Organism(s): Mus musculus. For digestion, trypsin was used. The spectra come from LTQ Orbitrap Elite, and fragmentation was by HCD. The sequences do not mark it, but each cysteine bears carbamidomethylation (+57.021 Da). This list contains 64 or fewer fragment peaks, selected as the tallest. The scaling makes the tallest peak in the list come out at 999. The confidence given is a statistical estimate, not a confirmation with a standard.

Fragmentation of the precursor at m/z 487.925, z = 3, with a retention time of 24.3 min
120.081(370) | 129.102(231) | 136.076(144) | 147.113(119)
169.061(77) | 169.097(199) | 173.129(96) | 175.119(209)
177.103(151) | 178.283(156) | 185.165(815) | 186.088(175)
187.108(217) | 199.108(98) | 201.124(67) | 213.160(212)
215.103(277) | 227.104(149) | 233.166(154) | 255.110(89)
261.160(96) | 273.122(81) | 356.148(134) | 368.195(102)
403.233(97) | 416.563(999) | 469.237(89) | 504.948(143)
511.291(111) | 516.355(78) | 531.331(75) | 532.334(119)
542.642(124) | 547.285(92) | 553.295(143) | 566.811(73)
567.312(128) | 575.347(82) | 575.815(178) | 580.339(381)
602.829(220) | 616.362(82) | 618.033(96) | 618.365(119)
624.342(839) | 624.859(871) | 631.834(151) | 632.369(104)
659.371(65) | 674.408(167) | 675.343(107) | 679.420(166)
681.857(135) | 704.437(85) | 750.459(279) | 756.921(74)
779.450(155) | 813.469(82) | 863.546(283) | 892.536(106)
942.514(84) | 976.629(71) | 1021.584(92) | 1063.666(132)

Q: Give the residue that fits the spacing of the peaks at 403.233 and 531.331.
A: For a gap of 128.098, the match is lysine (K), with residue mass 128.095.

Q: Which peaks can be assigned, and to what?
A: 120.081: imm F, 175.119: y1, 187.108: a2, 215.103: b2, 273.122: y2-NH3, 356.148: internal-PEE, 403.233: y3, 416.563: y10^3, 469.237: internal-PEEL, 511.291: y8^2, 531.331: y4, 566.811: y9-H2O^2, 575.815: y9^2, 624.342: y10^2, 681.857: y11^2, 779.450: y6, 892.536: y7, 1021.584: y8

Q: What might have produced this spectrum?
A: VDPEELFTKLDR [high, 99%]